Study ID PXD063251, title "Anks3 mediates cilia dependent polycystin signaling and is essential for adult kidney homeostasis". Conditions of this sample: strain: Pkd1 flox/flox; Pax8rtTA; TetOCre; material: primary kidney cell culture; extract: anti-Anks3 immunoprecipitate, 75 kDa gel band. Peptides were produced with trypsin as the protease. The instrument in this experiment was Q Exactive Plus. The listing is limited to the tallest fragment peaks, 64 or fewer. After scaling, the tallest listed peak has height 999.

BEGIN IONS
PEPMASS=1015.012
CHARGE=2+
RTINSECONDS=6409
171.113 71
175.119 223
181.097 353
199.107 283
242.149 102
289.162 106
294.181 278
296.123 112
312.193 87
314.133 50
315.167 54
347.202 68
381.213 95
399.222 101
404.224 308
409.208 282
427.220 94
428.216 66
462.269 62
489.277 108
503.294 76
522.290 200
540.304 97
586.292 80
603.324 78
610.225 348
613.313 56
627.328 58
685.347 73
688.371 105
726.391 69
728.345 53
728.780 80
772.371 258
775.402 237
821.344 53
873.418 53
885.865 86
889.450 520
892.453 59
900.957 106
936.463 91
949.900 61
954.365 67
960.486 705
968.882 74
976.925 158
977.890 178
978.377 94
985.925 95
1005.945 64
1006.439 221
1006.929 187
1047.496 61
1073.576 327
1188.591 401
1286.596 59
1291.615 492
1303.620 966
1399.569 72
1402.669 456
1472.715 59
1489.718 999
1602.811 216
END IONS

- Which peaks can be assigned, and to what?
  [(171.113, "internal PT-CO"), (175.119, "y1"), (181.097, "internal PT-H2O"), (199.107, "internal PT"), (294.181, "internal PTL-H2O"), (296.123, "internal DPT-H2O"), (312.193, "internal PTL"), (314.133, "internal DPT"), (347.202, "y3"), (399.222, "a4"), (404.224, "y4"), (409.208, "b4-H2O"), (427.220, "b4"), (503.294, "y5"), (522.290, "b5-H2O"), (540.304, "b5"), (586.292, "y12-NH3++"), (627.328, "b6"), (688.371, "y7"), (726.391, "b7"), (775.402, "y8"), (889.450, "y9"), (892.453, "y18-NH3++"), (900.957, "y18++"), (960.486, "y10"), (1073.576, "y11"), (1188.591, "y12"), (1286.596, "y13-NH3"), (1303.620, "y13"), (1402.669, "y14"), (1472.715, "y15-NH3"), (1489.718, "y15"), (1602.811, "y16")]

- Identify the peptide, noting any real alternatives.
  LDPTLSVDDLANSGQVGTAR, probability 99%

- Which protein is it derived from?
  TGF-beta receptor type-2 (Tgfbr2, Q62312), residues 404 to 423.

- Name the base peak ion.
  The signal at m/z 1489.718 is annotated y15: the last 15 residues (SVDDLANSGQVGTAR), charge 1+.

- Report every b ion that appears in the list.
  b4, b5, b6 and b7.